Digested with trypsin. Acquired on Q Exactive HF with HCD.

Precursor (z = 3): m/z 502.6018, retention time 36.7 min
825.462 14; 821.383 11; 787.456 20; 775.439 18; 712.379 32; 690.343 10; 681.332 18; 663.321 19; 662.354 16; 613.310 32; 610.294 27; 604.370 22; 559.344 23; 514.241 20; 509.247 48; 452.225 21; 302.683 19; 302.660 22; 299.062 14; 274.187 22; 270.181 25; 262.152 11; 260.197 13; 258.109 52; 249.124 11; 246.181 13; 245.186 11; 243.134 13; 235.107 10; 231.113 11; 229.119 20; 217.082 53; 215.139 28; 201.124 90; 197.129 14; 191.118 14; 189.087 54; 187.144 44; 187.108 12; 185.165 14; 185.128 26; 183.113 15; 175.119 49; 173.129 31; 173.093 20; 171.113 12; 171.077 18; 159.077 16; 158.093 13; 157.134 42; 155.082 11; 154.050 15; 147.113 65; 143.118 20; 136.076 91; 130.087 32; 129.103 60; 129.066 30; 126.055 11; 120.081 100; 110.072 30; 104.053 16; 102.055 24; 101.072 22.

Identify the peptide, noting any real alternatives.
YAAHAVVLATGGYGR (99%)

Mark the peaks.
m/z 110.072: imm. H
m/z 136.076: imm. Y
m/z 158.093: y1-17
m/z 175.119: y1
m/z 235.107: b2
m/z 270.181: internal-AVV
m/z 452.225: y4
m/z 509.247: y5
m/z 514.241: b5
m/z 610.294: y6
m/z 613.310: b6
m/z 663.321: y7-18
m/z 681.332: y7
m/z 712.379: b7
m/z 825.462: b8

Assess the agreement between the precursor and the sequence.
That is an error of +3.3 ppm, since the calculated m/z is 502.6002.

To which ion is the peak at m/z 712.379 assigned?
That's b7 at m/z 712.379, in other words the first 7 residues (YAAHAVV), charge 1+.

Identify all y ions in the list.
y1, y4, y5, y6 and y7.